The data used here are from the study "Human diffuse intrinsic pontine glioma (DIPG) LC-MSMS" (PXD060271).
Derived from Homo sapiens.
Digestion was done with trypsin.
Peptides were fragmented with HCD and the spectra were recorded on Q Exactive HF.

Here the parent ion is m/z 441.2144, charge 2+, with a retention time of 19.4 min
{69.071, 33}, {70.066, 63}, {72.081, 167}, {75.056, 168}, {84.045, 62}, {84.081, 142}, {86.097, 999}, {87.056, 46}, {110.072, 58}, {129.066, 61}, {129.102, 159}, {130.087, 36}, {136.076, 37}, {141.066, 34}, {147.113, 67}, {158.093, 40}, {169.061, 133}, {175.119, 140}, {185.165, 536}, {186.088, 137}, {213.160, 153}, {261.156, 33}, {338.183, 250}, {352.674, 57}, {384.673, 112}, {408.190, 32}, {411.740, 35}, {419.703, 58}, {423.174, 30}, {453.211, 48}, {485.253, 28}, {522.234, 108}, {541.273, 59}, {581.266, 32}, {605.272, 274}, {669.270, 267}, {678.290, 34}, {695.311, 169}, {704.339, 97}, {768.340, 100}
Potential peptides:
1) IVM(+15.99)NM(+15.99)NK, 99%
Modifications: oxidation on M3 and oxidation on M5
Molecular formula: C35H64N10O12S2
Calculated monoisotopic mass: 880.4147 Da
Precursor mass error: -0.5 ppm
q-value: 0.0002
Protein: Very-long-chain 3-oxoacyl-CoA reductase (HSD17B12, Q53GQ0)
Location: 293-299
Measured neutral mass: 880.414 Da
Peak identities: 147.113 is y1+, 261.156 is y2+, 408.190 is y3+, 522.234 is y4+, 669.270 is y5+, 768.340 is y6+, 384.673 is y6++, 213.160 is b2+, 129.102 is y1-H2O+, 130.087 is y1-NH3+, 605.272 is y5-CH4SO+, 704.339 is y6-CH4SO+, 352.674 is y6-CH4SO++, 185.165 is a2+, 72.081 is imm. V, 84.081 is imm. K-NH3, 86.097 is imm. L/I, 87.056 is imm. N